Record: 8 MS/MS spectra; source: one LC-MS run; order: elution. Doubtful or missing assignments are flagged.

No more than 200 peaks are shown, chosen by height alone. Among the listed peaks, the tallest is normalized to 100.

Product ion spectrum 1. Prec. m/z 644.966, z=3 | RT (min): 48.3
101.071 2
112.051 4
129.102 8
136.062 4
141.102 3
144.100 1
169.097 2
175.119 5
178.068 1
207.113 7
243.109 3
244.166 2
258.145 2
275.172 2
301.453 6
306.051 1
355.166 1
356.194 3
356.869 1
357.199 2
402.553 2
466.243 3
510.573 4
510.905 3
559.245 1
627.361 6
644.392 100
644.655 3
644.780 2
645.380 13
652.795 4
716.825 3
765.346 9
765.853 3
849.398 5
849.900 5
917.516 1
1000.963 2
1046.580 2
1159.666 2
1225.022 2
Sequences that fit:
#1 SFPAPQEEDGEGRQQTR isolated at M+1, highly likely
Bonds covered: 6 of 16
Residues whose order the peaks leave open: S1-F2, P3-A4, E7-D9, G10-T16
Interpreted peaks: imm Q (101.071); y1+ (175.119); a2+ (207.113); y8++ (466.243); y11++ (652.795); y12++ (716.825); y13++ (765.346); y13++ 13C (765.853); y15++ (849.398); y15++ 13C (849.900)

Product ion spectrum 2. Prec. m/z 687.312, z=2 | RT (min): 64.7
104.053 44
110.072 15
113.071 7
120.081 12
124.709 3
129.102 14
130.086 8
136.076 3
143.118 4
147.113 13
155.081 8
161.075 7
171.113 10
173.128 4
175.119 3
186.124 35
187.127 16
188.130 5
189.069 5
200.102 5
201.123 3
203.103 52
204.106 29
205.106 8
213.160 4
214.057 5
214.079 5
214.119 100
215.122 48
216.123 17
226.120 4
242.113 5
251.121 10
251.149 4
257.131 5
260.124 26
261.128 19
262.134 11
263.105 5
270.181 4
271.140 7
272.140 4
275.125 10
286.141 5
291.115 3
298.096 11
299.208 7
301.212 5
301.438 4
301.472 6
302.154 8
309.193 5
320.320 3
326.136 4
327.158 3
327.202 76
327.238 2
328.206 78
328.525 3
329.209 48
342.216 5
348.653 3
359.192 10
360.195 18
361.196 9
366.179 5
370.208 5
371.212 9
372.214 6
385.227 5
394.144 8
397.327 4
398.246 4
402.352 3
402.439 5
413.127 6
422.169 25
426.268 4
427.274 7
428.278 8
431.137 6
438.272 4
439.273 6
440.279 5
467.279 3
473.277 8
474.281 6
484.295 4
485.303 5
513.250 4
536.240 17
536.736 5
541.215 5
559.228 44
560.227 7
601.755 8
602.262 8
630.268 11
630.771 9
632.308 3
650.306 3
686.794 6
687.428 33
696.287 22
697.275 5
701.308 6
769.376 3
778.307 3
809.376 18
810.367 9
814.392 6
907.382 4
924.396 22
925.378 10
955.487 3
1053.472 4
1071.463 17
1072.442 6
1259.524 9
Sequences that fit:
#1 LGMFDLHHC(cam)DK isolated at M+1, almost certain
Bonds covered: 9 of 10
Residues whose order the peaks leave open: C9-D10
Interpreted peaks: imm M (104.053); imm H (110.072); imm F (120.081); y1-H2O+ (129.102); y1-NH3+ (130.086); a2+ (143.118); y1+ (147.113); b2+ (171.113); b3+ (302.154); y5++ (348.653); int(DLH) (366.179); int(MFD) (394.144); int(HC(cam)D) (413.127); y3+ (422.169); y8++ (536.240); y8++ 13C (536.736); y4-H2O+ (541.215); y4+ (559.228); y4+ 13C (560.227); y9++ (601.755); y9++ 13C (602.262); y10++ (630.268); y10++ 13C (630.771); y5+ (696.287); y6+ (809.376); b7+ (814.392); y7-NH3+ (907.382); y7+ (924.396); y8-H2O+ (1053.472); y8+ (1071.463); y10+ (1259.524)

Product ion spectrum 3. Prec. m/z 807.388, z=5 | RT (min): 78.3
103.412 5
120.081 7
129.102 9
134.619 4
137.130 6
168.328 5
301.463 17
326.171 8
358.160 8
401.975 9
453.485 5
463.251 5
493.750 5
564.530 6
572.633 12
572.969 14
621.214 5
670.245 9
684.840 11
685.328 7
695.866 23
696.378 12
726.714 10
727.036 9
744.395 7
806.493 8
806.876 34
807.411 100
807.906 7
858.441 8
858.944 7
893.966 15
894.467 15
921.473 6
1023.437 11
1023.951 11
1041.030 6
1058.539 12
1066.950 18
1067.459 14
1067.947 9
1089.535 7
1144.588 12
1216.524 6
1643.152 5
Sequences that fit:
#1 KPEAPKKPEAAQDPIDALSGDFDRC(cam)PSTTETSENTTK isolated at M+1, about even
Interpreted peaks: imm F (120.081); y1-H2O+ (129.102); int(DPI) (326.171); y4+ (463.251); b16+++ (572.633); b16+++ 13C (572.969); b13++ (695.866); b14++ (744.395); b16++ (858.441); b16++ 13C (858.944); b17++ (893.966); b17++ 13C (894.467); y18++ (1023.437); y19++ (1066.950); y19++ 13C (1067.459); b22-H2O++ (1144.588); y22++ (1216.524)

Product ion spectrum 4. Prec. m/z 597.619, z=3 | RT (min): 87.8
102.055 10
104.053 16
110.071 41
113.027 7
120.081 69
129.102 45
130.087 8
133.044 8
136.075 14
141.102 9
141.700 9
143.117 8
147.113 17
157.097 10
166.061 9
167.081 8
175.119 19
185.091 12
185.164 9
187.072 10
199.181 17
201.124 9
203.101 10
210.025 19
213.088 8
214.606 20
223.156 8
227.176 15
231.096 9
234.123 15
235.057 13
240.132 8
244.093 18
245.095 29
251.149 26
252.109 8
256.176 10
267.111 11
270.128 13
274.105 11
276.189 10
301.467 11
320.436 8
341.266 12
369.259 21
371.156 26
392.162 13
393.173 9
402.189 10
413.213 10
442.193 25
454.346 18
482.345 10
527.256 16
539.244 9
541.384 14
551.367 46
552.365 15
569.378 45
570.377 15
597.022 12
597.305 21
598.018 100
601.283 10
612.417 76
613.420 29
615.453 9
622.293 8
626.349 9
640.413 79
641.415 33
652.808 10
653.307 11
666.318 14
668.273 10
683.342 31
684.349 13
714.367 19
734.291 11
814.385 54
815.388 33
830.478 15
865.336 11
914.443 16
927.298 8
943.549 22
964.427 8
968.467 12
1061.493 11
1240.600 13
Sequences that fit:
#1 KLEDDILVMDDQNN(deam)K, about even
#2 KLEDDILVMDDQN(deam)NK, less likely
The doubt is over which residue is modified.
Interpreted peaks, taking the likeliest candidate: imm E (102.055); imm M (104.053); y1-H2O+ (129.102); y1-NH3+ (130.087); y1+ (147.113); y9++ (539.244); b5+ (601.283); y11++ (653.307); b6+ (714.367); y6+ (734.291); y7+ (865.336)

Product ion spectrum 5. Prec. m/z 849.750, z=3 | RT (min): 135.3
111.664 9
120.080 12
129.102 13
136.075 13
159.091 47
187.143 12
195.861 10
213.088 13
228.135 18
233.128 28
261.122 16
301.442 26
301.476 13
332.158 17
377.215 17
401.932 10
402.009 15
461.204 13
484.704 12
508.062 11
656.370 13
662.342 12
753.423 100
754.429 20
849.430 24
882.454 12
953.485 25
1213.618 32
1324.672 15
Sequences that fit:
#1 AAGSSGFQAAEIGWPYAEPPEALAR isolated at M+1, about even
Interpreted peaks: imm F (120.080); imm Y (136.075); imm W (159.091); int(PY-CO) (233.128); int(PY) (261.122); int(PYA) (332.158); y7++ (377.215); int(PYAE) (461.204); y6+ (656.370); y7+ (753.423); y7+ 13C (754.429); y11+ (1213.618)

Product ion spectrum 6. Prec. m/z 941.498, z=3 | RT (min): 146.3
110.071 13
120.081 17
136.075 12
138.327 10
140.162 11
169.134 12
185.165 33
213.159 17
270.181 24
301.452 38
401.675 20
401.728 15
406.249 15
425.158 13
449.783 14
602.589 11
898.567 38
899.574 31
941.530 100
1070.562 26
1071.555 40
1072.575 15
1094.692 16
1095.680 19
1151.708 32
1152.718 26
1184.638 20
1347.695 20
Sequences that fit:
#1 IVGYFASGC(cam)DPSIMGIGPVPAITGALKK isolated at M+3, about even
Interpreted peaks: imm F (120.081); imm Y (136.075); a2+ (185.165); b2+ (213.159); b3+ (270.181); y9++ (449.783); y9+ (898.567); y9+ 13C (899.574); y11+ (1094.692); y12+ (1151.708); y12+ 13C (1152.718)

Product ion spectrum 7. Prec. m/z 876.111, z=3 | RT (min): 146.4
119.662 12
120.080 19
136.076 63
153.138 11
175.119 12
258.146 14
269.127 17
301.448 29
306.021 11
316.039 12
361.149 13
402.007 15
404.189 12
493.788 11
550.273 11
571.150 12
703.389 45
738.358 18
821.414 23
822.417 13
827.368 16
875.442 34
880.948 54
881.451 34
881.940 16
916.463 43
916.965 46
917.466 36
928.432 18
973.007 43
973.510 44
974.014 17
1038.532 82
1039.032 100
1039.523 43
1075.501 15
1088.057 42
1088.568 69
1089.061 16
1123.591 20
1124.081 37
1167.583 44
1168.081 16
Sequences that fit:
#1 AGYSAVMLAALTSVGREEDMAVVQR isolated at M+2, highly likely
Bonds covered: 9 of 24
Residues whose order the peaks leave open: A1-S4, A10-T12, S13-D19, M20-Q24
Interpreted peaks: imm Y (136.076); y1+ (175.119); int(SAV) (258.146); b4-H2O+ (361.149); y6+ (703.389); y13++ (738.358); prec+++ (875.442); y16++ (880.948); y16++ 13C (881.451); y17++ (916.463); y17++ 13C (916.965); y17++ 13C2 (917.466); y18++ (973.007); y18++ 13C (973.510); y18++ 13C2 (974.014); y19++ (1038.532); y19++ 13C (1039.032); y20++ (1088.057); y20++ 13C (1088.568); y20++ 13C2 (1089.061); y21++ (1123.591)

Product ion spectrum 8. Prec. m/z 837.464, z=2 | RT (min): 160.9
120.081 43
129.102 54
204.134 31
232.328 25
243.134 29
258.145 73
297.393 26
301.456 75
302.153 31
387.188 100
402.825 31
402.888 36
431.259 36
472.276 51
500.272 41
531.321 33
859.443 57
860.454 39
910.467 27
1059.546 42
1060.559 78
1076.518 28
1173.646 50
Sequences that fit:
#1 SGIEILSLLDAENIGK isolated at M+2, highly likely
Bonds covered: 6 of 15
Residues whose order the peaks leave open: S1-I3, L6-L8, L9-E12, N13-I14, G15-K16
Interpreted peaks: y1-H2O+ (129.102); y2+ (204.134); b3+ (258.145); b4+ (387.188); y4+ (431.259); a5+ (472.276); b5+ (500.272); y8+ (859.443); y8+ 13C (860.454)

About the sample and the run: Organism of origin: Sus scrofa domesticus. Digestion: trypsin. Data were collected with HCD fragmentation on Q Exactive HF.